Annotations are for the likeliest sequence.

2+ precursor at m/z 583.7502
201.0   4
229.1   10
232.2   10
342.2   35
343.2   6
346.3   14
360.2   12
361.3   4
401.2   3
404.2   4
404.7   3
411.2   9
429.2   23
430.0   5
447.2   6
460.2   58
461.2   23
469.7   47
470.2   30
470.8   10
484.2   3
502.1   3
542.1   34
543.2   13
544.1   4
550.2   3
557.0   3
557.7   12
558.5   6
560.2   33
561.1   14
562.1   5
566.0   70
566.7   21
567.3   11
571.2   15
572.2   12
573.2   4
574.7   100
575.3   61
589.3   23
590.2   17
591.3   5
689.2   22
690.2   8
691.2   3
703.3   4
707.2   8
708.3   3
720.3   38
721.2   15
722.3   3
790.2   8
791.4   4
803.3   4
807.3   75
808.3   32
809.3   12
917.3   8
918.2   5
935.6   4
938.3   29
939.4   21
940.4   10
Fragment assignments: 232.2 (y2); 346.3 (y3); 460.2 (y4); 589.3 (y5); 720.3 (y6); 807.3 (y7); 404.2 (y7++); 938.3 (y8); 469.7 (y8++); 229.1 (b2); 360.2 (b3); 447.2 (b4); 707.2 (b6); 571.2 (y5-H2O); 703.3 (y6-NH3); 342.2 (b3-H2O); 429.2 (b4-H2O); 560.2 (b5-H2O); 689.2 (b6-H2O); 803.3 (b7-H2O); 917.3 (b8-H2O); 201.0 (a2); 550.2 (a5); 574.7 (precursor-H2O++); 361.3 (b3 M+1); 430.0 (b4-H2O M+1); 461.2 (y4 M+1); 561.1 (b5-H2O M+1); 690.2 (b6-H2O M+1); 708.3 (b6 M+1); 721.2 (y6 M+1); 808.3 (y7 M+1); 939.4 (y8 M+1)
Proposed sequence: EVMSMENNGR (99%)
PTMs: none; Formula: C44H75N15O18S2; Monoisotopic mass: 1165.4856 Da; Explained intensity: 64%; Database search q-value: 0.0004; Protein: Inter-alpha-trypsin inhibitor heavy chain H1 (ITIH1, P19827); Residues: 445-454; Neutral mass: 1165.486 Da; Stretches of unproven order: E1-V2, G9-R10

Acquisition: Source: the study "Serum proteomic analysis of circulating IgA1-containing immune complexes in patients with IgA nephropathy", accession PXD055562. The sample was sourced from Homo sapiens. The proteins were cleaved with trypsin. Recorded on LTQ Orbitrap Velos. Fragment tolerance: 0.5 m/z.